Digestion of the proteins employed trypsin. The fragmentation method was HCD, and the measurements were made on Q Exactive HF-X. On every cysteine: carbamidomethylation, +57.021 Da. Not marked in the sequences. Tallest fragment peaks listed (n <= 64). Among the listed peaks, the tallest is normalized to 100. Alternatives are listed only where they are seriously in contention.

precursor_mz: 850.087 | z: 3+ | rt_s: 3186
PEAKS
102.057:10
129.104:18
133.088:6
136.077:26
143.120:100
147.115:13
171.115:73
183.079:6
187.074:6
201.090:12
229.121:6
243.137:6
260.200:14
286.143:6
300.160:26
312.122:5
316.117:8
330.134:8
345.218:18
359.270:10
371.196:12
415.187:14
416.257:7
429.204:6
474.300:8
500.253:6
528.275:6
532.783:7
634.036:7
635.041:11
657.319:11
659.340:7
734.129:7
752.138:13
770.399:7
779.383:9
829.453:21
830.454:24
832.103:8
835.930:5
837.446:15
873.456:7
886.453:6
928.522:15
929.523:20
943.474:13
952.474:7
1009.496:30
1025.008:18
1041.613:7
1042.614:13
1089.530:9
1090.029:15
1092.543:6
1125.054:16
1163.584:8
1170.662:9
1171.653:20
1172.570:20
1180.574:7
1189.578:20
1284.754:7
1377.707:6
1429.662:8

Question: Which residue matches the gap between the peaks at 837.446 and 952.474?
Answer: gap=115.028; residue=aspartate (D); residue mass=115.027

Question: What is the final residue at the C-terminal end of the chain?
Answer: Lysine [K].

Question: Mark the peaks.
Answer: 102.057 = immonium E, 129.104 = y1-H2O+, 136.077 = immonium Y, 143.120 = a2+, 147.115 = y1+, 171.115 = b2+, 183.079 = int EA-H2O, 201.090 = int EA, 229.121 = int VE, 260.200 = y2+, 300.160 = b3+, 312.122 = int EAE-H2O, 330.134 = int EAE, 359.270 = y3+, 371.196 = b4+, 429.204 = int VEAE, 474.300 = y4+, 779.383 = y13++, 835.930 = y14++, 837.446 = y7+, 886.453 = y15++, 943.474 = y16++, 952.474 = y8+, 1009.496 = y9+, 1025.008 = y17++, 1089.530 = y18++, 1090.029 = y18++ isotope, 1125.054 = y19++, 1172.570 = y10+, 1180.574 = y20-H2O++, 1189.578 = y20++, 1429.662 = y12+

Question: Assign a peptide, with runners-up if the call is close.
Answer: AVEAEYNTLKEQYGDSFEDVLK
Chance of being right: 0.99
Apparently also in the isolation window: VGEEIEIVGINEAPTK [z=2] - 286.143 = b3+, 345.218 = y3+, 415.187 = b4+, 416.257 = y4+, 528.275 = b5+, 657.319 = b6+, 659.340 = y6+, 770.399 = b7+, 829.453 = y8+, 928.522 = y9+, 1041.613 = y10+